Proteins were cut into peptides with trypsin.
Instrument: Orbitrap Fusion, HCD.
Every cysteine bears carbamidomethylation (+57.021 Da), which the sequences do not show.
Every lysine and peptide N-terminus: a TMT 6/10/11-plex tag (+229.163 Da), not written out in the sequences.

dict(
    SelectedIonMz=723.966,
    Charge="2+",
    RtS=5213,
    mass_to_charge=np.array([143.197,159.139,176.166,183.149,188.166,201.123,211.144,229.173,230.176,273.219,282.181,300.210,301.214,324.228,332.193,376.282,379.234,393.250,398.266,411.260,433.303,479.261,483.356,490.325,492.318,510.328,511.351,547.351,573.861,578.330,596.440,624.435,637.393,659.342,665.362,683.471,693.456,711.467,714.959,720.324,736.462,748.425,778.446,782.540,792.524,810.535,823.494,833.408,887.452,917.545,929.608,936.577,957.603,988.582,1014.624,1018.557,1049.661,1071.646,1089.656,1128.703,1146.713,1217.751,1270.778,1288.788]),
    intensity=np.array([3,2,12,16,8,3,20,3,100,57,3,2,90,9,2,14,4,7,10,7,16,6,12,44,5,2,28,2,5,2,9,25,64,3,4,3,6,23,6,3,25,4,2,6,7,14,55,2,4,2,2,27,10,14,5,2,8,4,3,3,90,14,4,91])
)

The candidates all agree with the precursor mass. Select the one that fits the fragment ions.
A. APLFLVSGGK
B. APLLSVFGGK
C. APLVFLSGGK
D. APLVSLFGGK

Choice B, APLLSVFGGK.

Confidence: 99%
Peaks accounted for: {"y(1)": 376.282, "y(2)": 433.303, "y(3)": 490.325, "y(4)": 637.393, "y(5)": 736.462, "y(6)": 823.494, "y(7)": 936.577, "y(8)": 1049.661, "y(9)": 1146.713, "y(9)^2": 573.861, "b(1)": 301.214, "b(2)": 398.266, "b(3)": 511.351, "b(4)": 624.435, "b(5)": 711.467, "b(6)": 810.535, "b(7)": 957.603, "b(8)": 1014.624, "b(9)": 1071.646, "y(9)-H2O": 1128.703, "b(5)-H2O": 693.456, "b(6)-H2O": 792.524, "a(1)": 273.219, "a(3)": 483.356, "a(4)": 596.440, "a(5)": 683.471, "a(6)": 782.540, "a(7)": 929.608, "precursor-H2O^2": 714.959, "internal PL-CO": 183.149, "internal LS": 201.123, "internal PL": 211.144, "internal PLL": 324.228, "internal PLLS": 411.260}